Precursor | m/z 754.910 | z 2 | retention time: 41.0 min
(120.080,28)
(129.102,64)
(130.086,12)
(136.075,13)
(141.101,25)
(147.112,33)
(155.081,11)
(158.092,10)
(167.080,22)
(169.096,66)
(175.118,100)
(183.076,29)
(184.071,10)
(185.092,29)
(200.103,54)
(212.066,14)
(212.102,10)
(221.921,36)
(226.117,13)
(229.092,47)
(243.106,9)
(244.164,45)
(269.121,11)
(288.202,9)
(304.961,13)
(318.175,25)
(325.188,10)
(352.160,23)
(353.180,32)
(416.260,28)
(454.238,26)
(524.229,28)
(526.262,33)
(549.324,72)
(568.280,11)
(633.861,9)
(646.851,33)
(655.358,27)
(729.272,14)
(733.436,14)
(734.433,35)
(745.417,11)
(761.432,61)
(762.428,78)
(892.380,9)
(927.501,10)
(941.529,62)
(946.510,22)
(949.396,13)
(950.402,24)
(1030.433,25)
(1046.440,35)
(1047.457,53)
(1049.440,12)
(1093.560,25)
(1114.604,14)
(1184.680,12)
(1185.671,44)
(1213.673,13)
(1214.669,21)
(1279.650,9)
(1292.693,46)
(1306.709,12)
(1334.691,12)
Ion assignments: 175.12 [y1] | 288.20 [y2] | 416.26 [y3] | 745.42 [y6] | 941.53 [y8] | 549.32 [y9 2+] | 655.36 [y11 2+] | 200.10 [b2] | 568.28 [b5] | 1093.56 [b10] | 1334.69 [b12] | 158.09 [y1-NH3] | 1292.69 [y11-NH3] | 646.85 [y11-NH3 2+] | 183.08 [b2-NH3] | 946.51 [b9-H2O] | 1306.71 [a12]
Call: AQPDRPVSLEQLR
Estimated confidence: very high, 99%
Mods: none | Elemental formula: C64H109N21O21 | Explained intensity: 32% | Bond coverage: 7 of 12 | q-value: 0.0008

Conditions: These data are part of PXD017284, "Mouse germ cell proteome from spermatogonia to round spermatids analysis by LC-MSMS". Source species: Mus musculus. Proteomic profiling of mouse male germ cells isolated at nine sub-stages of spermatogenesis, from spermatogonia through meiosis to round spermatids. Each sample's peptides were split into five high-pH fractions and each fraction was analysed three times. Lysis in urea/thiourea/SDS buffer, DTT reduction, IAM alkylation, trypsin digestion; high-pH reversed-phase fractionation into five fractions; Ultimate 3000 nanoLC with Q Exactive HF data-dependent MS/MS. Recorded for this sample: material: male germ cells; fraction: fraction 2. Protein cleavage by trypsin. Instrument: Q Exactive HF, HCD.